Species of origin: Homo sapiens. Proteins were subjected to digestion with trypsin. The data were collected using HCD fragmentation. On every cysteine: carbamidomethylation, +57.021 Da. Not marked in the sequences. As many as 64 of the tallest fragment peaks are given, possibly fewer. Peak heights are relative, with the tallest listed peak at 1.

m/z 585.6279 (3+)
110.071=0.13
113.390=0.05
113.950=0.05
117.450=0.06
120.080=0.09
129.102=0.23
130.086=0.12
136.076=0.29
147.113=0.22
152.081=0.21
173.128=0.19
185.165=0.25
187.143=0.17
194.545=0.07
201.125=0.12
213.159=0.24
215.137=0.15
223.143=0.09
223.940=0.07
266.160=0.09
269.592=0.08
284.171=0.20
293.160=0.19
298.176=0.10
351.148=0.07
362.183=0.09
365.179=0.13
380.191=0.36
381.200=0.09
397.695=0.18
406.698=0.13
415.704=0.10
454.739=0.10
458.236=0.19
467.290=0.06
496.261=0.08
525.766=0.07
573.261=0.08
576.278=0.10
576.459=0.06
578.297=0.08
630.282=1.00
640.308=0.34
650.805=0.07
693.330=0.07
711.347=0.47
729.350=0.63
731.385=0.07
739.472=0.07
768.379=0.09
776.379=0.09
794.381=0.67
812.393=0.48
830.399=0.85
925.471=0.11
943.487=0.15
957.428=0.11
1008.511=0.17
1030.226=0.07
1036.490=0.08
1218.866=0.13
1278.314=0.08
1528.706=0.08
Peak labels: y1 +K (147.113) | y2 +H (284.171) | y4 +SS (458.236) | y5 +D (573.261) | y6 +G (630.282) | y7 +V (729.350) | y7^2+ (365.179) | y8 +T (830.399) | y8^2+ (415.704) | y9 +L (943.487) | b2 +[Acetyl]-HL (293.160) | b3 +S (380.191) | b5 +PY (640.308) | b6 +A (711.347) | b7 +T (812.393) | b7^2+ (406.698) | b8 +L (925.471) | y1-H2O (129.102) | y1-NH3 (130.086) | y2-H2O (266.160) | b3-H2O (362.183) | b6-H2O (693.330) | b7-H2O (794.381) | b7-H2O^2+ (397.695) | b9-H2O (1008.511) | a1 (152.081) | internal LS-CO (173.128) | internal TL-CO (187.143) | internal LS (201.125) | internal TL (215.137) | internal LSP (298.176) | imm(H) (110.071) | imm(Y) (136.076)
Match: [Acetyl]-HLSPYATLTVGDSSHK
Match confidence: very high, 99%
Modified residues: acetylation on the N-terminus | Error: -0.9 ppm | Protein: Extended synaptotagmin-1 (ESYT1, Q9BSJ8) | Protein positions: 818-833 | Species: Homo sapiens | Neutral mass: 1753.862 Da | Order not fixed by the main ion series: H1-L2, P4-Y5